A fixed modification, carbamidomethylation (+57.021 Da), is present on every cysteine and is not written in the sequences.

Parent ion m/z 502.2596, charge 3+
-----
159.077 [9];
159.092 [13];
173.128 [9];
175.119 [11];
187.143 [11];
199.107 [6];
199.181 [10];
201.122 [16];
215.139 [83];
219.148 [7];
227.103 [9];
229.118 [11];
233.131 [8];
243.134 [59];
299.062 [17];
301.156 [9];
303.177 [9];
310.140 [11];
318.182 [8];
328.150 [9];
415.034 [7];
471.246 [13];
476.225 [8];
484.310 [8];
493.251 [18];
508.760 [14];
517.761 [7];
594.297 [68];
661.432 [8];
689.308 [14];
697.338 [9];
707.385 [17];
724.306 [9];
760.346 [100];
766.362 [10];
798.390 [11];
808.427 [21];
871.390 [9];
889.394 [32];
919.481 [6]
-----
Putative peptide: LEIDPETITW(kyn)QR
ID confidence: 90%
Next best: none
Mods: oxidation to kynurenine on W10
Error: +0.0 ppm
Cleavages seen: 8 of 11
Ion assignments: y1 at 175.119, y2 at 303.177, y3 at 493.251, y4 at 594.297, y5 at 707.385, y6 at 808.427, y8++ at 517.761, b2 at 243.134, b4 at 471.246, b6 at 697.338, b7 at 798.390, y3-NH3 at 476.225, y8-H2O++ at 508.760, a2 at 215.139, int(PE-CO) at 199.107, int(ID-CO) at 201.122, int(PE) at 227.103, int(ID) at 229.118, int(PET-H2O) at 310.140, int(PET) at 328.150, immonium W at 159.092

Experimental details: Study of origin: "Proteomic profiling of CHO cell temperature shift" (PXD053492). Derived from Cricetulus griseus. Recorded for this sample: strain: CHO-K1 (monoclonal antibody producing); material: cells; medium: SFM-II; treatment: 37 °C (no shift). Digestion was done with trypsin. MS2 spectra: HCD, acquired on Orbitrap Eclipse.